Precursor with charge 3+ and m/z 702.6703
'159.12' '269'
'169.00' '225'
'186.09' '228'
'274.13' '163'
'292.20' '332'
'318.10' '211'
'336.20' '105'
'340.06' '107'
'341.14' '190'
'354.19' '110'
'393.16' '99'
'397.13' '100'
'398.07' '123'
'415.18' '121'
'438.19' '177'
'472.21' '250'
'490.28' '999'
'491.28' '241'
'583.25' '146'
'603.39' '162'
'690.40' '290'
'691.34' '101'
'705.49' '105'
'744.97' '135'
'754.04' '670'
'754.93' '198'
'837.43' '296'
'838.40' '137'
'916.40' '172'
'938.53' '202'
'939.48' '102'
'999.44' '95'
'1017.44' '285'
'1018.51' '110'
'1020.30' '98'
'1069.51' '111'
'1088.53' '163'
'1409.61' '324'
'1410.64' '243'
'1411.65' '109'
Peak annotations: 292.20 (y2), 393.16 (y3), 490.28 (y4), 603.39 (y5), 690.40 (y6), 837.43 (y7), 938.53 (y8), 1069.51 (y9), 438.19 (y12+++), 1409.61 (y13), 705.49 (y13++), 754.04 (y14++), 186.09 (b2), 274.13 (y2-H2O), 472.21 (y4-H2O), 744.97 (y14-H2O++), 169.00 (b2-NH3), 583.25 (b6-NH3), 159.12 (imm. W), 491.28 (y4 isotope), 691.34 (y6 isotope), 838.40 (y7 isotope), 939.48 (y8 isotope), 1410.64 (y13 isotope)
What it could be:
* GQGNWGPPGGEMTFSIPTHK(+8.01) (99%)
Mods: a heavy SILAC label on K20
Calculated monoisotopic mass: 2104.9880 Da
Precursor error: +0.5 ppm
Explained intensity: 72%
Measured neutral mass: 2104.989 Da
Residues whose order the peaks leave open: G1-Q2, G3-G6, G9-E11, H19-K20

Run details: The sample was obtained from Homo sapiens. The instrument used was Orbitrap Fusion. Fragments were measured at unit resolution, so match them within 0.5 m/z.